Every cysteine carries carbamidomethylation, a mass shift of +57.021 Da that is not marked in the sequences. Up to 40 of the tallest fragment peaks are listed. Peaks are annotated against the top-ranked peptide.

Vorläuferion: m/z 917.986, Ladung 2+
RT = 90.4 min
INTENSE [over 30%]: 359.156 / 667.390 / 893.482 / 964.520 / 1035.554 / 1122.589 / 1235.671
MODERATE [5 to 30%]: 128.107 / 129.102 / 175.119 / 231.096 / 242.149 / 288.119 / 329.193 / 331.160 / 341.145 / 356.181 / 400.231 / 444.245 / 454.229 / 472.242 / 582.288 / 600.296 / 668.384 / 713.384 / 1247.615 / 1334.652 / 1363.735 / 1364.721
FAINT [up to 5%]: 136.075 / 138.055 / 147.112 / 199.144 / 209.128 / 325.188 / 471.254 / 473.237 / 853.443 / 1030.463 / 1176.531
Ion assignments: 175.119: y1+; 329.193: y3+; 400.231: y4+; 667.390: y7+; 893.482: y9+; 964.520: y10+; 1035.554: y11+; 1122.589: y12+; 1235.671: y13+; 1363.735: y14+; 231.096: b2+; 288.119: b3+; 359.156: b4+; 472.242: b5+; 600.296: b6+; 713.384: b7+; 341.145: b4-H2O+; 454.229: b5-H2O+; 582.288: b6-H2O+; 853.443: b9-H2O+; 1247.615: b13-H2O+; 331.160: a4+; 444.245: a5+; 242.149: int(LQ); 325.188: int(VAPG)
Proposed sequence: TEGALQISAAPEPAVAPGR - 99%
Modifications: none | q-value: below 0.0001 | Source protein: SH3 and multiple ankyrin repeat domains protein 2 (Shank2, Q80Z38) | Organism: Mus musculus | Measured neutral mass: 1833.957 Da

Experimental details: The material is from Mus musculus. The sample: material: whole brain lysate immunoprecipitate; treatment: anti-Gαo IP, GDP; dose: 100 µM nucleotide; extract: gel plug in-gel tryptic digest. Peptides were produced with trypsin as the protease. The instrument used was Q Exactive Plus.